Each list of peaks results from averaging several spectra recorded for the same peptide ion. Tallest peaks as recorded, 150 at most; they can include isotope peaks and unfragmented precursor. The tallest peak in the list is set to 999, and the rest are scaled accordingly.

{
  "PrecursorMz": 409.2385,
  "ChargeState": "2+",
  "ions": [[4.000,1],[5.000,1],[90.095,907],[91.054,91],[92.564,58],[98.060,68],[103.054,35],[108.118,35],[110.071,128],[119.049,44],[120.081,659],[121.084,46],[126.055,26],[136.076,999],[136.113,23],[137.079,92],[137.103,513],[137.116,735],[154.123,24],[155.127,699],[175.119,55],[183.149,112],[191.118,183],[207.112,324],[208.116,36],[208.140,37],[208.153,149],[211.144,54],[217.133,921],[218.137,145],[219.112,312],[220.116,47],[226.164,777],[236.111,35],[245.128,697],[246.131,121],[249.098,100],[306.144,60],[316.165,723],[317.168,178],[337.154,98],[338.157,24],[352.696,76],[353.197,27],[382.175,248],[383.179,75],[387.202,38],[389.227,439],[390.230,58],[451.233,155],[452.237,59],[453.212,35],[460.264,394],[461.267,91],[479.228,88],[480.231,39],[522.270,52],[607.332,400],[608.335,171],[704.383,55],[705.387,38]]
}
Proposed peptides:
  LPFAYAK(+8.01) (prob. 99%)
Formula: C35[13C]6H60N6[15N]2O9; Intensity explained: 58%; From protein: Formate acetyltransferase 1 (pflB, P09373); Residues: 655-661; Residues the ladder does not order: none
Annotation:
m/z 120.081: imm(F)
m/z 121.084: imm(F) M+1
m/z 136.076: imm(Y)
m/z 137.079: imm(Y) M+1
m/z 137.116: y1-H2O
m/z 155.127: y1
m/z 183.149: a2
m/z 208.153: y2-H2O
m/z 211.144: b2
m/z 226.164: y2
m/z 306.144: internal AYA
m/z 316.165: internal PFA
m/z 317.168: internal PFA M+1
m/z 352.696: y6²⁺
m/z 353.197: y6²⁺ M+1
m/z 382.175: internal FAY
m/z 383.179: internal FAY M+1
m/z 389.227: y3
m/z 390.230: y3 M+1
m/z 453.212: internal FAYA
m/z 460.264: y4
m/z 461.267: y4 M+1
m/z 479.228: internal PFAY
m/z 480.231: internal PFAY M+1
m/z 607.332: y5
m/z 608.335: y5 M+1
m/z 704.383: y6
m/z 705.387: y6 M+1

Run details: This sample is of Escherichia coli origin. Ions fragmented via HCD.